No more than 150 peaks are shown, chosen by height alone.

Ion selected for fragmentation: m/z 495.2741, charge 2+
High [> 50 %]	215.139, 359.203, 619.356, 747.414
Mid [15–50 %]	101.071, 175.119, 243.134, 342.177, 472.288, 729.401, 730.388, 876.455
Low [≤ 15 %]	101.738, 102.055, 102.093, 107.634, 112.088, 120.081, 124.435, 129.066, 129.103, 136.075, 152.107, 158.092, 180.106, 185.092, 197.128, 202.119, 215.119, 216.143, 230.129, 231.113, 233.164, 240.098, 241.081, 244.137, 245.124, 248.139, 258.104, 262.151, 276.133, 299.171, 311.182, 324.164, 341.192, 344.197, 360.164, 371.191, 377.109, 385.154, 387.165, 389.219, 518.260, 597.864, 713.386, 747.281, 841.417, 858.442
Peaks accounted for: y1+ +R 175.12, y2+ +S 262.15, y3+ +P 359.20, y4+ +I 472.29, y5+ +F 619.36, y6+ +Q 747.41, y7+ +E 876.46, b2+ +LE 243.13, b3+ +Q 371.19, b4+ +F 518.26, y1-NH3+ 158.09, y2-NH3+ 245.12, y3-H2O+ 341.19, y3-NH3+ 342.18, y6-H2O+ 729.40, y6-NH3+ 730.39, y7-H2O+ 858.44, a2+ 215.14, int(PS) 185.09, int(QF-CO) 248.14, int(QF) 276.13, int(QFI) 389.22, Imm-Q 101.07, Imm-E 102.06, Imm-R-NH3 112.09, Imm-F 120.08, a2+ isotope 216.14, b2+ isotope 244.14
Potential peptides:
* LEQFIPSR	0.99
Modifications: none
Share of listed intensity explained: 88%
Bond coverage: 7 of 7
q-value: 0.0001
Species: Homo sapiens
Precursor neutral mass: 988.534 Da

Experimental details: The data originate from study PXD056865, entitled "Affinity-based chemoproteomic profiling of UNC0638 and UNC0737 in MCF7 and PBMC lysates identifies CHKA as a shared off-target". Biological source: Homo sapiens. Sample conditions: strain: MCF7; material: whole cell lysate; extract: affinity pull-down on immobilised UNC0965 (biotinylated UNC0638). The digestion used trypsin. Instrument = Q Exactive. Fragment m/z values are singly charged equivalents where a charge could be assigned, and as recorded otherwise.